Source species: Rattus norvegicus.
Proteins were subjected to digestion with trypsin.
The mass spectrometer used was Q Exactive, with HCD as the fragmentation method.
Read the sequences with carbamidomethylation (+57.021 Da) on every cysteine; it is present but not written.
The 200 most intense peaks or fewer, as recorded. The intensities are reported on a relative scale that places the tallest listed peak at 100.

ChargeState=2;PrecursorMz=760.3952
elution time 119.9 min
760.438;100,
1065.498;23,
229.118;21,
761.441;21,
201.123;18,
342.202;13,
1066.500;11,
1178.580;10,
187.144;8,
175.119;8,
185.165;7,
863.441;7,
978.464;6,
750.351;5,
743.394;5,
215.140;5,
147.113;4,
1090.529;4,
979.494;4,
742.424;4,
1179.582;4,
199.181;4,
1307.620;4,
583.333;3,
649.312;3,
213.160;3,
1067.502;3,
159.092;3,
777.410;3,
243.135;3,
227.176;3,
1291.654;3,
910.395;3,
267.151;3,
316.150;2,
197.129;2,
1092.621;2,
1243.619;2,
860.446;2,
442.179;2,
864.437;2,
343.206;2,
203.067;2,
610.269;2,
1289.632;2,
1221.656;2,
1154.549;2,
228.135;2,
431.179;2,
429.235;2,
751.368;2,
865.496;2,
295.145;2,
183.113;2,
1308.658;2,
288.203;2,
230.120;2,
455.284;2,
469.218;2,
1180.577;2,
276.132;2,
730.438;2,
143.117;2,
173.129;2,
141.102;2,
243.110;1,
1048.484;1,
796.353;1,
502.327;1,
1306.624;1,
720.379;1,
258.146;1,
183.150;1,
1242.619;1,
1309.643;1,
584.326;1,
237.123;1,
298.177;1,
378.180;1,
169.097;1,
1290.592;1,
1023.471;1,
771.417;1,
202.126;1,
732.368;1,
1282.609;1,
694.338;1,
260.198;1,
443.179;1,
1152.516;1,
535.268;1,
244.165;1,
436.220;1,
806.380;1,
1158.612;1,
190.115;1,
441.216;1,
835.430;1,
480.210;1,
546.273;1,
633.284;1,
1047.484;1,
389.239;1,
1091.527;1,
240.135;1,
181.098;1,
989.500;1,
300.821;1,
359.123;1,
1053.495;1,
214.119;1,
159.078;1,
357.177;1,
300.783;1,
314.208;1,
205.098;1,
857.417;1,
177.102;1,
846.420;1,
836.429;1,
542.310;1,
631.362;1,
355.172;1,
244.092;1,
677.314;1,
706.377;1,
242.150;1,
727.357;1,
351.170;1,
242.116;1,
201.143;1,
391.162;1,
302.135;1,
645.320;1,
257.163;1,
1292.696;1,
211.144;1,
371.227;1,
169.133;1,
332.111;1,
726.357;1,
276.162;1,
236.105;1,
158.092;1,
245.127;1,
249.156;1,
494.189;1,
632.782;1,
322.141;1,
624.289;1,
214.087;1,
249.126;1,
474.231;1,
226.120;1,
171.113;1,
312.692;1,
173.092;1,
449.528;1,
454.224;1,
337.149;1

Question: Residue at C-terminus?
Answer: The residue is arginine (R).

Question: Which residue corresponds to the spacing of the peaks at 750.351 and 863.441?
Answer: The two peaks differ by 113.090; this matches leucine or isoleucine (L/I), residue mass 113.084.

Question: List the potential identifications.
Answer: DILLSDLTNCTVR
Reliability: 99%

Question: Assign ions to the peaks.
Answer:
y1-NH3 158.092
y1 175.119
int(LT-CO) 187.144
int(LT-H2O) 197.129
int(IL-CO) 199.181
a2 201.123
a2 iso1 202.126
int(SD) 203.067
int(LT) 215.140
int(IL) 227.176
b2 229.118
b2 iso1 230.120
y2-NH3 257.163
a3 314.208
int(LSD) 316.150
b3 342.202
b3 iso1 343.206
int(LLSD) 429.235
b4 455.284
y4 535.268
b5 542.310
y5 649.312
y6 750.351
y7-NH3 846.420
y7 863.441
y7 iso1 864.437
y8 978.464
y9-H2O 1047.484
y9-NH3 1048.484
y9 1065.498
y9 iso1 1066.500
y9 iso2 1067.502
y10 1178.580
y10 iso1 1179.582
y10 iso2 1180.577
y11 1291.654
Probable co-eluting peptide: FFM(ox)PAWNLEITGTYAQTEM(ox)GHGTHLR (4+), giving y2 288.203, b2 295.145, b3 442.179, y5 583.333, b5 610.269, y7 777.410, b6 796.353, b7 910.395, b8 1023.471, y9 1053.495, b9 1152.516